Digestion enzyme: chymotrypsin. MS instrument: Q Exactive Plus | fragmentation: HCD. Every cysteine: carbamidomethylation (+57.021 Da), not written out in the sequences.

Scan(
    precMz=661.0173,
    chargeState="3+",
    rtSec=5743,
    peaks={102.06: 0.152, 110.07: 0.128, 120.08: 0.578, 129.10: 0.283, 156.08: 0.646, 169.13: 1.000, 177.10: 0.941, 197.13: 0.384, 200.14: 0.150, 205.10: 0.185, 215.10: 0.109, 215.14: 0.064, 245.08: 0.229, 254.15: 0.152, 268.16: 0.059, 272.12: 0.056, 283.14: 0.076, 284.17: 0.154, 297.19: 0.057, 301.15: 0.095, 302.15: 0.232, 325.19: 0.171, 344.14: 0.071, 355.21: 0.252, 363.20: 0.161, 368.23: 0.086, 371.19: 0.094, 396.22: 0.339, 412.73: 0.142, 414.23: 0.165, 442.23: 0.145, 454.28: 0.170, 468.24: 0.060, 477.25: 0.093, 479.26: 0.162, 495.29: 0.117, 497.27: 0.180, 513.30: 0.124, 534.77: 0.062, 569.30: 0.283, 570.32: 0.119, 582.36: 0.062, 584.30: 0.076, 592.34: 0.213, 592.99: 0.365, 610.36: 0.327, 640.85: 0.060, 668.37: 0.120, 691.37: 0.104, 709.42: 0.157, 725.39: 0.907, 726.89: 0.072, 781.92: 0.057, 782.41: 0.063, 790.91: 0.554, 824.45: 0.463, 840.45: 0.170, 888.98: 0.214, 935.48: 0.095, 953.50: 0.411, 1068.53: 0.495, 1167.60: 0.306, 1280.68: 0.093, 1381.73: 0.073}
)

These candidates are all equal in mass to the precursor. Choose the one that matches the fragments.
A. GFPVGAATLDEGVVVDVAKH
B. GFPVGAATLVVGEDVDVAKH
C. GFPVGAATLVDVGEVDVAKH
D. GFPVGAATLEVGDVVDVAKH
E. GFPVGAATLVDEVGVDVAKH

Option: E; peptide: GFPVGAATLVDEVGVDVAKH. b and y ion matches: 18 for A, 20 for B, 22 for C, 18 for D and 26 for E.

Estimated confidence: confident, 99%
Matched peaks: 102.06: immonium E | 110.07: immonium H | 120.08: immonium F | 156.08: y1 | 169.13: internal PV-CO | 177.10: a2 | 197.13: internal PV | 200.14: internal AK | 205.10: b2 | 215.10: internal VD | 215.14: internal TL | 245.08: internal DE | 254.15: internal PVG | 272.12: internal GVD | 284.17: y2 | 301.15: internal GAAT | 302.15: b3 | 325.19: internal PVGA | 344.14: internal VDE | 355.21: y3 | 363.20: y7^2 | 371.19: internal VGVD | 396.22: internal PVGAA | 412.73: y8^2 | 414.23: internal DVAK | 454.28: y4 | 477.25: y9^2 | 497.27: internal PVGAAT | 534.77: y10^2 | 569.30: y5 | 584.30: y11^2 | 592.99: y18^3 | 640.85: y12^2 | 668.37: y6 | 691.37: y13^2 | 725.39: y7 | 726.89: y14^2 | 781.92: y16-H2O^2 | 782.41: y16-H2O^2 13C | 790.91: y16^2 | 824.45: y8 | 840.45: y17^2 | 888.98: y18^2 | 953.50: y9 | 1068.53: y10 | 1167.60: y11 | 1280.68: y12 | 1381.73: y13